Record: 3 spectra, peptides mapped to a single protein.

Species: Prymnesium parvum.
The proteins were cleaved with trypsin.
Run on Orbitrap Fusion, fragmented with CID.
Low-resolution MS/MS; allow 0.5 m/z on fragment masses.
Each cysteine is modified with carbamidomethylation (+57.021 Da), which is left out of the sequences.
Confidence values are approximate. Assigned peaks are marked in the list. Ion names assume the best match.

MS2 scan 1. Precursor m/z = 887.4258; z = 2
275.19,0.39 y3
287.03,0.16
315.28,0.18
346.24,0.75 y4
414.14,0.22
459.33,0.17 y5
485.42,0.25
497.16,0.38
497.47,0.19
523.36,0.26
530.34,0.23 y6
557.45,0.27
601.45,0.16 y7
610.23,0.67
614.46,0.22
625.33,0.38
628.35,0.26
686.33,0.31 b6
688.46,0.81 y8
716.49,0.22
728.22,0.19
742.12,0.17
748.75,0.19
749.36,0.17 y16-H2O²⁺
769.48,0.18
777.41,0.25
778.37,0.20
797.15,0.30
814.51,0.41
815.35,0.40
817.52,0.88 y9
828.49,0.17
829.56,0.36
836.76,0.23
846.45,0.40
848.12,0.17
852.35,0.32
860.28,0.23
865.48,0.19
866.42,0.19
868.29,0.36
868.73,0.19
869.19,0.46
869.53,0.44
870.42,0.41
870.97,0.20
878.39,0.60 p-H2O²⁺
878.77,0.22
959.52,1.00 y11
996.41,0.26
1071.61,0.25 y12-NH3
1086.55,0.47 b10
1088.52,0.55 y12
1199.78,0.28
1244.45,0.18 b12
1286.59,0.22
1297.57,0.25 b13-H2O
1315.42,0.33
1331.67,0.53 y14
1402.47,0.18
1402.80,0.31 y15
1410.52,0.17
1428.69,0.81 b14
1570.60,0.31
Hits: {"EEIADQEAAESAAIAAGK": "confident"}

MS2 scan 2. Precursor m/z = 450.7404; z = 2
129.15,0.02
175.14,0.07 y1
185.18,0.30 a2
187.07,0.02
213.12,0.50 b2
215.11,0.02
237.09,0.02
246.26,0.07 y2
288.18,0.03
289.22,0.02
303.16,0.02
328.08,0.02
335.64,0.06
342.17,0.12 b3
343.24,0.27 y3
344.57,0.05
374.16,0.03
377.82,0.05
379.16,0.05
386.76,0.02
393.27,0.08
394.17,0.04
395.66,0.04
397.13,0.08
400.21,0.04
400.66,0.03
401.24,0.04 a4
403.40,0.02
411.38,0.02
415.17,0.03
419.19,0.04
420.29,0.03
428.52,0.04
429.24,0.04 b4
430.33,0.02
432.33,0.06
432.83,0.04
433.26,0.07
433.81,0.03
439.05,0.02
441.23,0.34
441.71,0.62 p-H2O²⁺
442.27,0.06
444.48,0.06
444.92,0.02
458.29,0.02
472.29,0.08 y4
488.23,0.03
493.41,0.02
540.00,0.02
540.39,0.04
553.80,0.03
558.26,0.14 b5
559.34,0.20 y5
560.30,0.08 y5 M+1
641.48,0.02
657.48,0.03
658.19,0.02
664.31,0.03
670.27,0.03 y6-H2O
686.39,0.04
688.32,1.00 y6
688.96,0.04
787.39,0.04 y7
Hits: {"IVESEPAR": "confident"}

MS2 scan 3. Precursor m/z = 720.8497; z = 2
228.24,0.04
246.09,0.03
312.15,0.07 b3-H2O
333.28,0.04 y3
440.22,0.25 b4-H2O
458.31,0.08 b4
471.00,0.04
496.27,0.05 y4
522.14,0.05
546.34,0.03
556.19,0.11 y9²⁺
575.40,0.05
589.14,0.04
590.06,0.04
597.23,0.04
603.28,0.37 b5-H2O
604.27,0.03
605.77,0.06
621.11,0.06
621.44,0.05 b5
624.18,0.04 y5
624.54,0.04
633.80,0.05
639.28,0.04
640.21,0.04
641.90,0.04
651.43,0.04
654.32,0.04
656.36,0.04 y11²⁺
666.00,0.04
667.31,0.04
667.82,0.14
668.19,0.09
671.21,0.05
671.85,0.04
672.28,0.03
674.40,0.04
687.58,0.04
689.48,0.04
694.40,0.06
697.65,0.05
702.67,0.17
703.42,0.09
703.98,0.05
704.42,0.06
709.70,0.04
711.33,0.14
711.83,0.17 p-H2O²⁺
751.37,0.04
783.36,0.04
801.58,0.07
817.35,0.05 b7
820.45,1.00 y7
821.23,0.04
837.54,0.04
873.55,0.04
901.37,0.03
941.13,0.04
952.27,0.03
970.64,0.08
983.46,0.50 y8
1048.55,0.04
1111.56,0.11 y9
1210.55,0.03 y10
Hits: {"ETVQYPVQYADK": "confident"}

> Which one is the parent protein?
Vesicle-fusing ATPase (AB1Y20_005178, A0AB34J5U5).

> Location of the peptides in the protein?
IVESEPAR (255-262), ETVQYPVQYADK (580-591), EEIADQEAAESAAIAAGK (791-808).

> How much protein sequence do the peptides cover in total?
That is 38 of 888 residues, so 4%.